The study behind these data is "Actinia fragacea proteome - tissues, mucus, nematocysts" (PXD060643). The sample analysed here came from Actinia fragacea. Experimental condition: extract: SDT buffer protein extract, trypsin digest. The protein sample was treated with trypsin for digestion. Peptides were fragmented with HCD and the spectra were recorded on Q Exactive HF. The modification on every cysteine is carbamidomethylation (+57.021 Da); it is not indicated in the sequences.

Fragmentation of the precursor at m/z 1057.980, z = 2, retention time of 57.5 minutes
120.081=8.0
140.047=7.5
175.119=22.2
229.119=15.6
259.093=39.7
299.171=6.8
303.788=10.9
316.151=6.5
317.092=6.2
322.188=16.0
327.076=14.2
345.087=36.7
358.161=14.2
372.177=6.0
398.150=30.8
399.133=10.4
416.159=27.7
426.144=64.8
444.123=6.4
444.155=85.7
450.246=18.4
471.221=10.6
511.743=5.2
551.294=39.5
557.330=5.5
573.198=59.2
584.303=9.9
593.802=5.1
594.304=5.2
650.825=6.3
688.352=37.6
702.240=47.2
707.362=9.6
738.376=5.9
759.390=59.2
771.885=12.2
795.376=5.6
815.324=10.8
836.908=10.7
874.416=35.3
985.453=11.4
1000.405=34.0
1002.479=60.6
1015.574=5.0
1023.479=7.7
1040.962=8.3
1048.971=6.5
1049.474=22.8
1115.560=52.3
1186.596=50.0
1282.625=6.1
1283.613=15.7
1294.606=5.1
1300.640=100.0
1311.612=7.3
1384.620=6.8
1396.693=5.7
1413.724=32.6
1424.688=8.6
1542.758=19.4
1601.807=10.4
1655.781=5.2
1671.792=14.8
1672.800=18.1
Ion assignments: 1300.640 y11+ | 444.155 b4+ | 426.144 b4-H2O+ | 1002.479 y8+ | 759.390 y6+ | 573.198 b5+ | 1115.560 y9+ | 1186.596 y10+ | 702.240 b6+ | 259.093 internal EE | 551.294 y4+ | 688.352 y5+ | 345.087 b3+ | 874.416 y7+ | 1000.405 b9+ | 1413.724 y12+ | 416.159 a4+ | 1049.474 precursor-NH3++ | 175.119 y1+ | 1542.758 y13+ | 450.246 y3+ | 322.188 y2+ | 1283.613 y11-NH3+ | 229.119 internal VE | 358.161 internal VEE | 327.076 b3-H2O+ | 771.885 y13++ | 985.453 y8-NH3+ | 815.324 b7+ | 707.362 y12++ | 120.081 immonium F | 299.171 internal INA | 316.151 internal SVE | 1048.971 precursor-H2O++ | 650.825 y11++ | 317.092 a3+ | 1282.625 y11-H2O+ | 372.177 internal EEI | 1396.693 y12-NH3+ | 594.304 y10++ isotope | 593.802 y10++
What it could be:
1) CN(-17.03)SVEEINALQDAHTQFR [75%]